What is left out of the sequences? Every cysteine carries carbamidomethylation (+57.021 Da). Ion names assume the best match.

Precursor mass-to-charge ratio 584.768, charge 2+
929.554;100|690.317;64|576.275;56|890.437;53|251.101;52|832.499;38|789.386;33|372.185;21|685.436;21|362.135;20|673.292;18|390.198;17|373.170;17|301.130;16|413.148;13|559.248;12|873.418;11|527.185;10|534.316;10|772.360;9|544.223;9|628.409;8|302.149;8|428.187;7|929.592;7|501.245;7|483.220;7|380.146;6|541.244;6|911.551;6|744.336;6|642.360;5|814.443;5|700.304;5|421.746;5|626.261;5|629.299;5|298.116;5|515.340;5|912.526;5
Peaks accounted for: [(390.198, "y3 +QDK"), (576.275, "y4 +W"), (690.317, "y5 +N"), (789.386, "y6 +V"), (890.437, "y7 +T"), (380.146, "b3 +DYT"), (372.185, "y3-H2O"), (373.170, "y3-NH3"), (559.248, "y4-NH3"), (673.292, "y5-NH3"), (772.360, "y6-NH3"), (873.418, "y7-NH3"), (362.135, "b3-H2O"), (251.101, "a2"), (301.130, "internal NW"), (501.245, "internal TVNW")]
Call: DYTVNWQDK (0.99)
Calculated monoisotopic mass: 1167.5197 Da; Explained intensity: 58%; Bond coverage: 5 of 8; Observed mass: 1167.521 Da; Order taken from the database: D1-Y2, Q7-K9

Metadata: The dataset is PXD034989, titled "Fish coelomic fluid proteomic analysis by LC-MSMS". Protease used: trypsin. Mass spectrometer: timsTOF Pro.